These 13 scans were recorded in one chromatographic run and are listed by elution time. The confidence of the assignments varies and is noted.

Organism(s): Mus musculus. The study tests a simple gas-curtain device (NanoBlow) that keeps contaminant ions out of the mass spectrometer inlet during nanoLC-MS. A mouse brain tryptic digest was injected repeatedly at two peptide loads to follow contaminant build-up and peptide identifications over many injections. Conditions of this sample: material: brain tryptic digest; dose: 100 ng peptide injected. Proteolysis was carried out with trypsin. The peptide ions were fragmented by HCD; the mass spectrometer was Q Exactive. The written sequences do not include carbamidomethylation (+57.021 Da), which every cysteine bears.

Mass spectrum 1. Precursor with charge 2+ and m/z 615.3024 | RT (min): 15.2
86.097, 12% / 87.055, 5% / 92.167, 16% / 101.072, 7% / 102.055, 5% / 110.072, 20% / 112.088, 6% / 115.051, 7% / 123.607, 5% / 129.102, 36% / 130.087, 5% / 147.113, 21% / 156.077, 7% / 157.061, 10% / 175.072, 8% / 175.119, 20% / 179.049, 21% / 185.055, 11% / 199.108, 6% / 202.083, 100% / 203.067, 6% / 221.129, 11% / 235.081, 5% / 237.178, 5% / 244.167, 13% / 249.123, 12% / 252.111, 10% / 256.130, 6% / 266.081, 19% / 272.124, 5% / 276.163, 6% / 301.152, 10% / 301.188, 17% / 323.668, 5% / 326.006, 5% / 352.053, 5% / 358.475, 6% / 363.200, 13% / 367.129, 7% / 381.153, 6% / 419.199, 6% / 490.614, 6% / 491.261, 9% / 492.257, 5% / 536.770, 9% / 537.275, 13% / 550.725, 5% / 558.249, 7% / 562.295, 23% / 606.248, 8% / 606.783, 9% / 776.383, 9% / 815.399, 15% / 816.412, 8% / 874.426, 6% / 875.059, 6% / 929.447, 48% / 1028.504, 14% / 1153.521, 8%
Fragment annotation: 202.08 is b2, 929.45 is y9, 562.30 is y5, 175.12 is y1, 815.40 is y8, 1028.50 is y10, 363.20 is y3, 185.06 is b2-NH3, 301.15 is b3, 491.26 is y4, 606.78 is precursor-NH3 2+, 101.07 is Imm-Q, 112.09 is Imm-R-NH3, 276.16 is y2, 87.06 is Imm-N
Sequence: SNVND(-h2o)GVAQSTR, probability 85%
Modified residues: dehydration on D5

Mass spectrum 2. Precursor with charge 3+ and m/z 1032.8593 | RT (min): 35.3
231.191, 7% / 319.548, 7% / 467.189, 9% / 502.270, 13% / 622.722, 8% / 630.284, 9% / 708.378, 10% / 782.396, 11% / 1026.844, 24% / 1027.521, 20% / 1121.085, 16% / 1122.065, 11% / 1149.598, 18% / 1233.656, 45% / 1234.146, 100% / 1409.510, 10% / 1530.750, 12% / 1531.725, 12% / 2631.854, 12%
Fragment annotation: no assignments
Sequence: unidentified

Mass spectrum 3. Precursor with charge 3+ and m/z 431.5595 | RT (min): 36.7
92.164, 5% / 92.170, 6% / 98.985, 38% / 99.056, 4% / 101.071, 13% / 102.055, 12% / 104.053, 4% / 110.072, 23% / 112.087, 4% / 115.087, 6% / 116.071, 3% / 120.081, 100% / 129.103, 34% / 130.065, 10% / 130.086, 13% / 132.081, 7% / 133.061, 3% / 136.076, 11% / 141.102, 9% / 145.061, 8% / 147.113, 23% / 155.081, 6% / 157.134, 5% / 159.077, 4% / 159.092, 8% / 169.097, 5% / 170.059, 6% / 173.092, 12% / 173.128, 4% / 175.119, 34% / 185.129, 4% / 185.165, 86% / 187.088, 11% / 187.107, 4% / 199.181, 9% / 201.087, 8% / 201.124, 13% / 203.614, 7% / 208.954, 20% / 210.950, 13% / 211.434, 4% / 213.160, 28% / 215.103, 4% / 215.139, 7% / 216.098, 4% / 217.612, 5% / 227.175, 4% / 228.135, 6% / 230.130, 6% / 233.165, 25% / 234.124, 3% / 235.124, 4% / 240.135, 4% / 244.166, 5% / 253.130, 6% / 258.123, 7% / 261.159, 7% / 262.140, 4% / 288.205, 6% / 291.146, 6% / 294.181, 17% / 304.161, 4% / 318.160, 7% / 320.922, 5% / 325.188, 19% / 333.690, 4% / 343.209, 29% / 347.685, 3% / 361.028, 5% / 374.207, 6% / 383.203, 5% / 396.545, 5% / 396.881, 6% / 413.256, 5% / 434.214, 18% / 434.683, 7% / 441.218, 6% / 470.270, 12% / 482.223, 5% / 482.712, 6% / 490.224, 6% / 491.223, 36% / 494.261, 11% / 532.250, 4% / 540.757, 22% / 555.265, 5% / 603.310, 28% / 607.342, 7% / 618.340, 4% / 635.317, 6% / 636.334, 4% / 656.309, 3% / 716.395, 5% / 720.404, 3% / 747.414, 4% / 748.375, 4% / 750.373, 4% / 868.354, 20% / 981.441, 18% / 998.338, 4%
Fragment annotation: 185.17 is a2, 491.22 is y8 2+, 175.12 is y1, 213.16 is b2, 110.07 is Imm-H, 540.76 is y9 2+, 868.35 is y7, 981.44 is y8, 102.06 is Imm-E, 434.68 is y7 2+, 482.71 is y8-NH3 2+, 441.22 is y3, 482.22 is y8-H2O 2+, 555.27 is y4, 112.09 is Imm-R-NH3, 304.16 is y2, 532.25 is y9-NH3 2+, 656.31 is y5, 720.40 is b7-H2O
Sequence: VLVLD(-h2o)DTNHER, probability 50%; VLVLDD(-h2o)TNHER, probability 40%

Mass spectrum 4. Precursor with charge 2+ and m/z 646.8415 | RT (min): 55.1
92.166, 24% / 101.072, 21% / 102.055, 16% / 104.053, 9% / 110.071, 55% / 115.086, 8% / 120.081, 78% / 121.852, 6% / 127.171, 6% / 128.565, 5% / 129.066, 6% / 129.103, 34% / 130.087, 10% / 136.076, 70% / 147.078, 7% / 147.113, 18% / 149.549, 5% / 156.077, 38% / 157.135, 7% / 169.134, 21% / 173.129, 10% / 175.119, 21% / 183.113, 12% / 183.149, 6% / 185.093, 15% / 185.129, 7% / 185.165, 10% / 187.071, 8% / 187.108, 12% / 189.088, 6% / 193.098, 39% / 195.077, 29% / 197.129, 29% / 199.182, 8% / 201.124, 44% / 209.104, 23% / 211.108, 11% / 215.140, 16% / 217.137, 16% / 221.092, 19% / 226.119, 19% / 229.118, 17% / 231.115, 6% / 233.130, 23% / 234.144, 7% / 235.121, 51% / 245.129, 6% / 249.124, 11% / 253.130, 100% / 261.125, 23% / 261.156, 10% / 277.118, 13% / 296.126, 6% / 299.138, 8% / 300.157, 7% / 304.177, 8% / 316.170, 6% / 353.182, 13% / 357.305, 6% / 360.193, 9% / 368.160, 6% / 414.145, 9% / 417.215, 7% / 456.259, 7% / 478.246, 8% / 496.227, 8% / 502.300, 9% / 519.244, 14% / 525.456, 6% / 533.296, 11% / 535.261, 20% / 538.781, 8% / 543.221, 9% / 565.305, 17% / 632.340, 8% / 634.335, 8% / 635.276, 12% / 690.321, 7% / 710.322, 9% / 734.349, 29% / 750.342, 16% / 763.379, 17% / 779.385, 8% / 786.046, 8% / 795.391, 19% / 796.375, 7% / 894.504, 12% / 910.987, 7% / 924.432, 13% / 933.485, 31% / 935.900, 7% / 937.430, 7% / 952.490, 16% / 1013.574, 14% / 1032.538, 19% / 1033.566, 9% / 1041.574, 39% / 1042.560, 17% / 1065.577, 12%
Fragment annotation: 253.13 is y2, 136.08 is Imm-Y, 110.07 is Imm-H, 235.12 is y2-H2O, 156.08 is y1, 933.49 is y9, 261.13 is b2, 233.13 is a2, 101.07 is Imm-Q, 535.26 is y5, 1032.54 is y10, 565.31 is y11 2+, 763.38 is y7, 102.06 is Imm-E, 360.19 is b3, 478.25 is y4, 634.34 is y6, 300.16 is GIE internal, 417.22 is b4
Sequence: YPVGIEVGPQPH, probability 99%
Modified residues: none

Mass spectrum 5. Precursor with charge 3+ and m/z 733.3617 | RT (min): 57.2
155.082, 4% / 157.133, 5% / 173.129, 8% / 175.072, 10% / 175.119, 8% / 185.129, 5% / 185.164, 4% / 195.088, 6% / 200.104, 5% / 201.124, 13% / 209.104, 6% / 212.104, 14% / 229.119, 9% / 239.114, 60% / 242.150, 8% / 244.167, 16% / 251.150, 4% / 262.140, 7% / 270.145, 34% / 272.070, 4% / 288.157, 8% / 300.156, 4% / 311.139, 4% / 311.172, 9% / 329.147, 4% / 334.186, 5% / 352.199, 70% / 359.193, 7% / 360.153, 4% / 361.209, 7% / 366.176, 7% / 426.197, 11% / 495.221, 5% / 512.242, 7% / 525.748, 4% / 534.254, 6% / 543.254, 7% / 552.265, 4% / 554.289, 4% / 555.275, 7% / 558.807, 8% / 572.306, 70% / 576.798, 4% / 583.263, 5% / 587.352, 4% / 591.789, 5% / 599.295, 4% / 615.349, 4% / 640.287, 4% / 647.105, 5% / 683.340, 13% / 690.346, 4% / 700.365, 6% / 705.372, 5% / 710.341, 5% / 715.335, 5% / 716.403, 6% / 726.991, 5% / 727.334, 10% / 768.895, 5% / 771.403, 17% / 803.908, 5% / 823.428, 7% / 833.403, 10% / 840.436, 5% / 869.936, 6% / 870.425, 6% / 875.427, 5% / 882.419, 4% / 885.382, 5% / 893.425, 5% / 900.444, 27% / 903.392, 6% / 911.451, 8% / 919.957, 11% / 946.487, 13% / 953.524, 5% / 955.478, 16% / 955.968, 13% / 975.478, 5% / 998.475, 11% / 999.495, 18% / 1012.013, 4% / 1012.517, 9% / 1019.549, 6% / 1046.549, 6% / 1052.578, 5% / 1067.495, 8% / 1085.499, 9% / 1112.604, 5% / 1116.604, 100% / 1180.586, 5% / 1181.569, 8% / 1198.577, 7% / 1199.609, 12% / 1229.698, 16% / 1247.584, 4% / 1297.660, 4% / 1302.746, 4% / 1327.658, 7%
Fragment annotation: 572.31 is y5, 270.15 is b3-H2O, 900.44 is y8, 771.40 is y7, 955.48 is y18 2+, 683.34 is y6-NH3, 426.20 is EAQP internal, 919.96 is y17 2+, 998.48 is b10, 175.07 is b2, 311.17 is PNV internal, 1012.52 is y19 2+ iso1, 1085.50 is b11, 288.16 is b3, 1067.50 is b11-H2O, 1181.57 is b12-NH3, 911.45 is y17-NH3 2+, 1198.58 is b12, 555.28 is y5-NH3, 361.21 is y3, 262.14 is y2, 359.19 is b4, 543.25 is b11 2+, 534.25 is b11-H2O 2+, 870.43 is b9, 700.37 is y6, 803.91 is y15 2+, 1112.60 is y10, 1180.59 is b12-H2O, 300.16 is VEA internal, 1297.66 is b13, 554.29 is y5-H2O, 1012.01 is y19 2+, 329.15 is EAQ internal
Sequence: SSLATMAHAQSLVEAQPNVDK as its M+1 isotope, probability 90%
Modified residues: none

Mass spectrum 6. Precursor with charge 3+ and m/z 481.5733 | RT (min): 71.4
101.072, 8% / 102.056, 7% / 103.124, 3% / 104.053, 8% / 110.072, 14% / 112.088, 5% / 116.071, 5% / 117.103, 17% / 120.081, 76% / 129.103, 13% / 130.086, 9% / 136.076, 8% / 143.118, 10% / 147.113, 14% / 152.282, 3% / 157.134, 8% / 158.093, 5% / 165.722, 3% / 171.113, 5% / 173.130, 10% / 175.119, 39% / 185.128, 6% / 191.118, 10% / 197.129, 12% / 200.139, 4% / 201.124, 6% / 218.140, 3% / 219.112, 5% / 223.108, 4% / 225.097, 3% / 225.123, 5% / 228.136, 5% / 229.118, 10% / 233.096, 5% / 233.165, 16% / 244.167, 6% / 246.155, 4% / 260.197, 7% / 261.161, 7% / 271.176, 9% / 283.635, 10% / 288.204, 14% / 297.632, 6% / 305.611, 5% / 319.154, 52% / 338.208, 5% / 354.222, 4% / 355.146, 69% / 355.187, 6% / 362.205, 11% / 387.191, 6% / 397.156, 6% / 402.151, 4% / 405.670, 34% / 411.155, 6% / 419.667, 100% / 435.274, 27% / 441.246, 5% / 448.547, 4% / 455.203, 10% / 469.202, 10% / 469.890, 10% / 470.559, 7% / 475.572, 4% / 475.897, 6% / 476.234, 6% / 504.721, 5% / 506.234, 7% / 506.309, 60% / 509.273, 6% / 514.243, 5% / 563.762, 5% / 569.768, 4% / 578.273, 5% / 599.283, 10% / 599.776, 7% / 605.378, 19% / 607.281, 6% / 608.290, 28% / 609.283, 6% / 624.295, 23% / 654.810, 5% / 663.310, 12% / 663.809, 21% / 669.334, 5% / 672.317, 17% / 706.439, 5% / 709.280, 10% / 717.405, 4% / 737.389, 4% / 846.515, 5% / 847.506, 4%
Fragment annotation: 120.08 is Imm-F, 506.31 is y4, 175.12 is y1, 608.29 is y10 2+, 435.27 is y3, 663.81 is y11-NH3 2+, 605.38 is y5, 672.32 is y11 2+, 288.20 is y2, 663.31 is y11-H2O 2+, 599.28 is y10-H2O 2+, 709.28 is b6, 271.18 is y2-NH3, 101.07 is Imm-Q, 102.06 is Imm-E, 599.78 is y10-NH3 2+, 476.23 is precursor-NH3 3+ iso1, 475.90 is precursor-NH3 3+, 228.14 is b2, 158.09 is y1-NH3, 112.09 is Imm-R-NH3, 475.57 is precursor-H2O 3+, 448.55 is y11 3+, 200.14 is a2, 218.14 is y3 2+
Sequence: VQSLQDEVAFLR with a calcium ion in place of two protons (+37.947 Da); the site is not settled, probability 90%

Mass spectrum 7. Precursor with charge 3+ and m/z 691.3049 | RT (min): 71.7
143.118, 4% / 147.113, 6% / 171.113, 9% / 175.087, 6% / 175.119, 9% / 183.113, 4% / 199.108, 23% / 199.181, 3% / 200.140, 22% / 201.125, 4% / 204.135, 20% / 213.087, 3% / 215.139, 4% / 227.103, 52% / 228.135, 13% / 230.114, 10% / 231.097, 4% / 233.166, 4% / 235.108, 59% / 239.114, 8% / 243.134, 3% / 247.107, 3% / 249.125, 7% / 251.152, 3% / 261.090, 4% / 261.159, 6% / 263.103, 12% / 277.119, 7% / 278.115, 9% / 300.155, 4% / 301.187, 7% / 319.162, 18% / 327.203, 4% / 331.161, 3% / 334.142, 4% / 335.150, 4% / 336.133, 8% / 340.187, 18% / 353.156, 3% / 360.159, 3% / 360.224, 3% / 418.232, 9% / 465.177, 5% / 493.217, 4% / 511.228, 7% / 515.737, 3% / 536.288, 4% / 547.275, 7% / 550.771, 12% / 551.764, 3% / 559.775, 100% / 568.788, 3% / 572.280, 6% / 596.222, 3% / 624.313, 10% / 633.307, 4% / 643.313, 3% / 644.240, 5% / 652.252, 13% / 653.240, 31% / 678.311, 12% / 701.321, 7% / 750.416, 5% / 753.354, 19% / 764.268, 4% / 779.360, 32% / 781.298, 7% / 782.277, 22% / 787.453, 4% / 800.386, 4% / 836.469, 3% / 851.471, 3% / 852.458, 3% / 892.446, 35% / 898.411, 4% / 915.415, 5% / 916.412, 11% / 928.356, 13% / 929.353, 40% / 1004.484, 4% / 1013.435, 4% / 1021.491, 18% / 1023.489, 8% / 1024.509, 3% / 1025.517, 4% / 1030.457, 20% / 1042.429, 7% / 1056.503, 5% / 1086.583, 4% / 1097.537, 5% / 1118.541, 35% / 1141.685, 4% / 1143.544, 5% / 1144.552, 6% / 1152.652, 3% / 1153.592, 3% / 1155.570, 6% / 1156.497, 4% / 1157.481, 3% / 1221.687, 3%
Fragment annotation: no assignments
Sequence: no reliable match

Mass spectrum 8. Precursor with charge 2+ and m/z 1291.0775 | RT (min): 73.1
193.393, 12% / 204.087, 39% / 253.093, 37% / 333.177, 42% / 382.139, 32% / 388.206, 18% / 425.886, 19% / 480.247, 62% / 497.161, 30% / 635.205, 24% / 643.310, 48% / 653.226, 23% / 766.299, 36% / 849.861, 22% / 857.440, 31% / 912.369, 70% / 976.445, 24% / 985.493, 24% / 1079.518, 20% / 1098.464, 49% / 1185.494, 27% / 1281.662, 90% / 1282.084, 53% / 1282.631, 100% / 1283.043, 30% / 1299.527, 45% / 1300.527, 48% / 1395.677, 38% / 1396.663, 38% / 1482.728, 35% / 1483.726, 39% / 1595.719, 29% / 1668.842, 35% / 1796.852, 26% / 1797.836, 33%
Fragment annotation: 1282.63 is y11, 912.37 is b8, 480.25 is y4, 1282.08 is precursor-H2O 2+, 1098.46 is b9, 643.31 is y5, 1300.53 is b11 iso1, 1299.53 is b11, 333.18 is y3, 1483.73 is y13, 1396.66 is y12, 253.09 is b2, 766.30 is b7-H2O, 1797.84 is y15, 382.14 is b3, 857.44 is y7, 497.16 is b4, 1185.49 is b10, 985.49 is y8, 653.23 is b6-H2O
Sequence: DHEDSSLQWSNPAQ(deam)QTLYFGEK, probability 50%; DHEDSSLQWSNPAQQTLYFGEK as its M+1 isotope, probability 35%; DHEDSSLQWSNPAQQ(deam)TLYFGEK, probability 5%

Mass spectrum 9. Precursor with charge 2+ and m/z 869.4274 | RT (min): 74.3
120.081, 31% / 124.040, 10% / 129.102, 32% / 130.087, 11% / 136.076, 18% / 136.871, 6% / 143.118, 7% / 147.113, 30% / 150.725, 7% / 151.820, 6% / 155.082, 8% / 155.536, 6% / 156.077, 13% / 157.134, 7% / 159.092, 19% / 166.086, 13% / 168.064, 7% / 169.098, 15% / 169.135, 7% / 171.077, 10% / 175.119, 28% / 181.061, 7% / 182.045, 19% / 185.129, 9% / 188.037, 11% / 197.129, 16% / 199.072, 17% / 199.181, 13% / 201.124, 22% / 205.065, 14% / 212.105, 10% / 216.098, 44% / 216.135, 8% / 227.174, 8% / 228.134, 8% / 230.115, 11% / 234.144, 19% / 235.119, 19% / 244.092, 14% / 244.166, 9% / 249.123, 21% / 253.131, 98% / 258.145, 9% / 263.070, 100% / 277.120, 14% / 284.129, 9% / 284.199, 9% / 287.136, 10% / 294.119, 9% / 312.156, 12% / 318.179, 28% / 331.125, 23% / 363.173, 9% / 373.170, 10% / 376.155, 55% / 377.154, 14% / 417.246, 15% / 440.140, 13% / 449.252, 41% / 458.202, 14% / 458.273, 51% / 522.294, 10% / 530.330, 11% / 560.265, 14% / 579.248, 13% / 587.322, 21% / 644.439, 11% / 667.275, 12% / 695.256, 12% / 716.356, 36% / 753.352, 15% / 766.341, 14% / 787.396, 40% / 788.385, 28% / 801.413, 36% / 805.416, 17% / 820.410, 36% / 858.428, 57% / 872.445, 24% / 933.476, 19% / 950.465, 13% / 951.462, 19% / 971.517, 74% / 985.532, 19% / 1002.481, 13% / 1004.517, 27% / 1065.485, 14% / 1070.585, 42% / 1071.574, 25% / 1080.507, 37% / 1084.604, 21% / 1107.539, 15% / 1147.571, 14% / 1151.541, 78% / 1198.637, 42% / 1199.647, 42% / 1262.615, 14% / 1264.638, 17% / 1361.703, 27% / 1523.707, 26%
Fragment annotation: 263.07 is b2, 971.52 is y9, 858.43 is y8, 376.16 is b3, 458.27 is y4, 1070.59 is y10, 1198.64 is y11, 1199.65 is y11 iso1, 787.40 is y7, 716.36 is y6, 175.12 is y1, 1361.70 is y12, 951.46 is b8 iso1, 136.08 is Imm-Y, 199.07 is b2-CH4SO, 766.34 is b6, 950.47 is b8, 667.28 is b5, 312.16 is b3-CH4SO, 284.20 is VLA internal
Sequence: DM(ox)LYQVLAAEEPSVR as its M+1 isotope, probability 90%
Modified residues: oxidation on M2

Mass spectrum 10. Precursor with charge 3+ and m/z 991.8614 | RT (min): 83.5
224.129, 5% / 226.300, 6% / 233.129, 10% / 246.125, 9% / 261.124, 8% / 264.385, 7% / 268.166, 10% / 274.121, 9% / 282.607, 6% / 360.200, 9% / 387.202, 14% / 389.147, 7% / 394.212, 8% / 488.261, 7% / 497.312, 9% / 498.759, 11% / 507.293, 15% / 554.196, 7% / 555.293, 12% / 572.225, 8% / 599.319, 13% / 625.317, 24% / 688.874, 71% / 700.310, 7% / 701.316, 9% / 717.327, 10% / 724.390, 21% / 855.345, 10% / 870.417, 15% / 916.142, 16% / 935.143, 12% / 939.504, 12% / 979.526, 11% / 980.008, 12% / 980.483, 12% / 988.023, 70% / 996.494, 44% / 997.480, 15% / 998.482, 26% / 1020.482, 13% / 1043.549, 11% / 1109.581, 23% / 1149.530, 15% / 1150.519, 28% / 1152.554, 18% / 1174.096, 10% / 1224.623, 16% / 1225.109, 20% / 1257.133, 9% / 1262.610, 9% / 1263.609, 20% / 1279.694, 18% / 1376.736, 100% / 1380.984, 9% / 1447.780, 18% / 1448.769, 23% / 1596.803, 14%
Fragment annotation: 1376.74 is y13, 688.87 is y13 2+, 988.02 is y19 2+, 996.49 is y9, 998.48 is b10, 625.32 is y5, 1109.58 is y10, 724.39 is y14 2+, 1447.78 is y14, 1152.55 is b12, 1279.69 is y12, 1224.62 is y23 2+, 870.42 is b9, 507.29 is b6-H2O, 1596.80 is b16, 599.32 is PGPYLA internal, 980.48 is b10-H2O, 555.29 is y10 2+, 939.50 is y18 2+, 498.76 is y9 2+, 1043.55 is y20-NH3 2+, 979.53 is y19-NH3 2+, 268.17 is LGP internal, 233.13 is PY-CO internal, 1174.10 is y22 2+, 360.20 is y3, 261.12 is PY internal, 394.21 is b5-H2O, 488.26 is y4
Sequence: GLGPSLTEDQPGPYLAPGLLGSNIHQQGR as its M+1 isotope, probability 90%
Modified residues: none

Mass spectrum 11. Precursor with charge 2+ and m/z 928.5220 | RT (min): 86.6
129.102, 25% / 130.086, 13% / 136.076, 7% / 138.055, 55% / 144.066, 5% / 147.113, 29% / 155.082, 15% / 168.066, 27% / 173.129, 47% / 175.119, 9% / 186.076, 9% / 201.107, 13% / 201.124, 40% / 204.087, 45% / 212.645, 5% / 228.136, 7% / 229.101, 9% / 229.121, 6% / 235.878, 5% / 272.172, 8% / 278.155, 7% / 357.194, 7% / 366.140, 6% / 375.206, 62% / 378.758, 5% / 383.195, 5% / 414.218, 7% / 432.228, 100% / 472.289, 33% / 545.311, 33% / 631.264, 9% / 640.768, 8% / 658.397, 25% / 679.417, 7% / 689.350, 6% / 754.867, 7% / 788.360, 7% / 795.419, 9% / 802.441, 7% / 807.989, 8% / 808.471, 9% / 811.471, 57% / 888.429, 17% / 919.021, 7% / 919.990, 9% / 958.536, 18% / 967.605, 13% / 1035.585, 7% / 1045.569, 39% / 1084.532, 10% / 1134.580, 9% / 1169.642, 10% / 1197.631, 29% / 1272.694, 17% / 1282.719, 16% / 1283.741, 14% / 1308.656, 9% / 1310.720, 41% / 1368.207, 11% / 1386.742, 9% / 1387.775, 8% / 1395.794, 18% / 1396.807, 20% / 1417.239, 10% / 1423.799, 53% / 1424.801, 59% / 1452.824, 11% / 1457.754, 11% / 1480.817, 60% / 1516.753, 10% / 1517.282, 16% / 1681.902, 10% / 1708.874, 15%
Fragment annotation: no assignments
Sequence: unassigned

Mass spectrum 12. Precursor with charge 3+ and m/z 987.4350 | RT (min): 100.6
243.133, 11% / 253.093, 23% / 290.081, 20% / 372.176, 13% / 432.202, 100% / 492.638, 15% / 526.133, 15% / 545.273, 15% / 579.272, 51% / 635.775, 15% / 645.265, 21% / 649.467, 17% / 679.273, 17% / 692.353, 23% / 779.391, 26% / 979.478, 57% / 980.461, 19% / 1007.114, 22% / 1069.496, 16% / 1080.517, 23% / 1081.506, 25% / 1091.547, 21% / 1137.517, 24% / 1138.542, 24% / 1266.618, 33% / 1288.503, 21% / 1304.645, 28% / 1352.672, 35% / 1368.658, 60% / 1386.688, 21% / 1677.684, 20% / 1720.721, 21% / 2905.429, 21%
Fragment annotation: 432.20 is y3, 979.48 is y8, 579.27 is y4, 1266.62 is y10, 779.39 is y6, 692.35 is y5, 1080.52 is y9
Sequence: EPVVNDEM(ox)CDVCEVWTAESLFPCR as its M+2 isotope, probability 80%; EPVVN(deam)DEM(ox)CDVCEVWTAESLFPCR as its M+1 isotope, probability 5%

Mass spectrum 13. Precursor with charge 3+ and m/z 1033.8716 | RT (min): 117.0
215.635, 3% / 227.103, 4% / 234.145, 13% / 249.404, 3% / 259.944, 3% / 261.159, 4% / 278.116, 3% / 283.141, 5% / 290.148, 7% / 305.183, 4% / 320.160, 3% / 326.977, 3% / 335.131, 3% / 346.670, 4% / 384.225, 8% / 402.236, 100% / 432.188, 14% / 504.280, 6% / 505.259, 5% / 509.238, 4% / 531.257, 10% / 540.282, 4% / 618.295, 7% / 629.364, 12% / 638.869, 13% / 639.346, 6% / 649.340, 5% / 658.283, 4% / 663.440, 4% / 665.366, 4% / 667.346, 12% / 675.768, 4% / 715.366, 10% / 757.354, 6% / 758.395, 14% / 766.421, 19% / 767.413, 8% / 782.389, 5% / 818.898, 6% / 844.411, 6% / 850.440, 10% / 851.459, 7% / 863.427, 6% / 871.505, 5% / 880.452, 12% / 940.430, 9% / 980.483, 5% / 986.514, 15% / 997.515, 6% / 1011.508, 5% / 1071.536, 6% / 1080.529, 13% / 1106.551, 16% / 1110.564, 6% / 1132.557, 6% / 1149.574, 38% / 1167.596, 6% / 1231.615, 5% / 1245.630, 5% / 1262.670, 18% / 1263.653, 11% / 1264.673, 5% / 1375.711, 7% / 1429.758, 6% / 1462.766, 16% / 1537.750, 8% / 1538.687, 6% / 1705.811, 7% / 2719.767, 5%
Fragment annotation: 402.24 is y4, 1149.57 is y10, 766.42 is b7, 1262.67 is y11, 1106.55 is b10, 1462.77 is y13, 986.51 is y9, 758.40 is y7, 234.15 is y2, 667.35 is b6, 880.45 is b8, 629.36 is y6, 384.23 is y4-H2O, 997.52 is y18 2+, 1167.60 is y21 2+, 1132.56 is y10-NH3, 863.43 is b8-NH3, 1110.56 is y20 2+, 1538.69 is b14, 1264.67 is y23-H2O 2+, 1245.63 is y11-NH3, 871.51 is y8, 649.34 is b6-H2O, 305.18 is y3, 227.10 is PE internal, 261.16 is FL internal, 320.16 is b3
Sequence: VYGSFLVNPEPGYN(deam)VSLLYDLENLPASK, probability 75%; VYGSFLVNPEPGYNVSLLYDLENLPASK as its M+1 isotope, probability 10%